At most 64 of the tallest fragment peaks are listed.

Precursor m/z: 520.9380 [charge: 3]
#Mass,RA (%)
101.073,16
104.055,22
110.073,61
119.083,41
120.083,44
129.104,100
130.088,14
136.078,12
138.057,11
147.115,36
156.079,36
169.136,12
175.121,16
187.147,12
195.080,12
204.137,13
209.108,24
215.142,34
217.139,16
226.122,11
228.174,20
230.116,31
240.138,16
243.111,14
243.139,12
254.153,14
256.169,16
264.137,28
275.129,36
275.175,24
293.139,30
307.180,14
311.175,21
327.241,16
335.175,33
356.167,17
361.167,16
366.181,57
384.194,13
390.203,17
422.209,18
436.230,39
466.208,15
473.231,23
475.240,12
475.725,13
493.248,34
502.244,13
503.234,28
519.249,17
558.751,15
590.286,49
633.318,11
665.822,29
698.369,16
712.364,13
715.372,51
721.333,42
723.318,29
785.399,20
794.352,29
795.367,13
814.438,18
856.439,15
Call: KASPSSFASSDAHLR
Reliability: 85%
Error: +14.7 ppm; Intensity explained: 15%; Cleavages seen: 4 of 14; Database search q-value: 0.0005; Source protein: Amino acid permease (KII88_07015, A0AB35G0R5); Neutral mass: 1559.792 Da; Termini: one end was not made by the enzyme
Peak identities: y1 (175.121) | y6 (698.369) | y7 (785.399) | y8 (856.439) | y4-NH3^2 (240.138) | y7-H2O^2 (384.194) | y9-H2O^2 (493.248) | imm H (110.073) | imm F (120.083)

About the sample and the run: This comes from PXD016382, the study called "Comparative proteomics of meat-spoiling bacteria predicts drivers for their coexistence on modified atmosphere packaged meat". Conditions of this sample: material: bacterial cells; medium: meat simulation medium; time: exponential growth phase. Proteins were digested with trypsin. Fragmentation was carried out by HCD, with Q Exactive HF-X as the instrument.